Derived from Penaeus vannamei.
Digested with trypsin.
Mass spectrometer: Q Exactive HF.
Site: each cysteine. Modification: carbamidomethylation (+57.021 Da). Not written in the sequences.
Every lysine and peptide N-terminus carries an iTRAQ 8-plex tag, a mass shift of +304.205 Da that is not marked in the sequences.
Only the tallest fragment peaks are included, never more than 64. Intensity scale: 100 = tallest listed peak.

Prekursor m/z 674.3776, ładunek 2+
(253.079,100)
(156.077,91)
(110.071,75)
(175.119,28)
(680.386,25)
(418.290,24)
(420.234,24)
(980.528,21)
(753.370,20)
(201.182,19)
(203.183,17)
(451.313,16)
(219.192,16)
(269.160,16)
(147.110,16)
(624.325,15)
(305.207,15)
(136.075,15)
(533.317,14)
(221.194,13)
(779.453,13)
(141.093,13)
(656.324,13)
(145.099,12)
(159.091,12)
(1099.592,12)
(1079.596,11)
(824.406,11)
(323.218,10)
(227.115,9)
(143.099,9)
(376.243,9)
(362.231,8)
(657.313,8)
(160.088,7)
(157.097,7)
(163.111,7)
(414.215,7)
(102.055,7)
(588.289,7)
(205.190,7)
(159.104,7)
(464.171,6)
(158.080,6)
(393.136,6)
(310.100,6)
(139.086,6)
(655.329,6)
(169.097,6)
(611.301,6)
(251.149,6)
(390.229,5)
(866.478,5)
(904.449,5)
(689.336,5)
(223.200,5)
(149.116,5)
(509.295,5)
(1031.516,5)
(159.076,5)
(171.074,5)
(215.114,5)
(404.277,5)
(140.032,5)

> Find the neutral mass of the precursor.
1346.741 Da, obtained as 2 × (m/z − 1.00728).

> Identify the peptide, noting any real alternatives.
DLFVSNVIH (firm)

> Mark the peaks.
imm(H)	110.071
y1	156.077
y2-H2O	251.149
y2	269.160
whole tag	305.207
b1	420.234
b2	533.317
b3	680.386
b4	779.453
b5	866.478
b6	980.528
b7	1079.596

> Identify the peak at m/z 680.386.
m/z 680.386, ion b3, the first 3 residues (DLF), charge 1+.

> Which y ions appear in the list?
y1 and y2.

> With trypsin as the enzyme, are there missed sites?
None present.

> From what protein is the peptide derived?
Serpin 3 (A0A0A0U6U7), residues 342 to 350 (shared; other genes: 1).